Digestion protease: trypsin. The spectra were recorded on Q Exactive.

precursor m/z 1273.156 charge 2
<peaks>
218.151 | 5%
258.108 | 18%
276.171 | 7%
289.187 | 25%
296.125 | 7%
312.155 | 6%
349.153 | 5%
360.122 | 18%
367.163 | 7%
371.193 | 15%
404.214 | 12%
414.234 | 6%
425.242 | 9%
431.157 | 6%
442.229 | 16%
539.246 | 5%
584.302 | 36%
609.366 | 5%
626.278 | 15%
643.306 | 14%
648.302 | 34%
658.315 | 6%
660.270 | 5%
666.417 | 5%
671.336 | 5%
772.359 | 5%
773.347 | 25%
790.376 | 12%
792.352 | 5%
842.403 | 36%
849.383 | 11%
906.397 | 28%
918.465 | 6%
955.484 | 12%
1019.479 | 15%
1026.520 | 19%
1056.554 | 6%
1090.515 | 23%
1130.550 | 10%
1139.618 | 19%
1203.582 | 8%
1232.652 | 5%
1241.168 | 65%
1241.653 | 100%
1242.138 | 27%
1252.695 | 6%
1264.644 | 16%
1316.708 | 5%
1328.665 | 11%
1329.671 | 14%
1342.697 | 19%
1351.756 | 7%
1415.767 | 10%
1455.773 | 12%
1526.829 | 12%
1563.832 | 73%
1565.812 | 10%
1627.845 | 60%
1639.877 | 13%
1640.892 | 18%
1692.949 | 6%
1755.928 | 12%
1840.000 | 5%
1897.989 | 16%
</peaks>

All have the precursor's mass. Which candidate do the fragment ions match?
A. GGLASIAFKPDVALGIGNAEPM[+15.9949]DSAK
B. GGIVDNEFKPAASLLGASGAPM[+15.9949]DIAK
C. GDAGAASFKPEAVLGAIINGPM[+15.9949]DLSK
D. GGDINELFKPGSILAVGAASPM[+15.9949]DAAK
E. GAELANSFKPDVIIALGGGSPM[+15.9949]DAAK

Chosen: E (GAELANSFKPDVIIALGGGSPM[+15.9949]DAAK).

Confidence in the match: secure, 99%
Ions assigned:
* 218.15 = y2
* 258.11 = b3
* 276.17 = int FK
* 289.19 = y3
* 312.16 = int PDV
* 349.15 = int NSF
* 360.12 = int PM[+15.9949]D
* 371.19 = b4
* 404.21 = y4
* 414.23 = a5
* 425.24 = int PDVI
* 431.16 = int PM[+15.9949]DA
* 442.23 = b5
* 539.25 = b6-NH3
* 584.30 = y6-CH4SO
* 626.28 = b7-NH3
* 643.31 = b7
* 648.30 = y6
* 671.34 = y7-CH4SO
* 772.36 = b8-H2O
* 773.35 = b8-NH3
* 790.38 = b8
* 792.35 = y8
* 842.40 = y10-CH4SO
* 849.38 = y9
* 906.40 = y10
* 918.47 = b9
* 955.48 = y11-CH4SO
* 1019.48 = y11
* 1026.52 = y12-CH4SO
* 1090.52 = y12
* 1130.55 = b11
* 1203.58 = y13
* 1252.70 = y14-CH4SO
* 1264.64 = prec-NH3++
* 1316.71 = y14
* 1342.70 = b13
* 1351.76 = y15-CH4SO
* 1415.77 = y15
* 1455.77 = b14
* 1526.83 = b15
* 1563.83 = y17-CH4SO
* 1627.85 = y17
* 1639.88 = b16
* 1640.89 = b16 isotope
* 1755.93 = y18
* 1897.99 = b20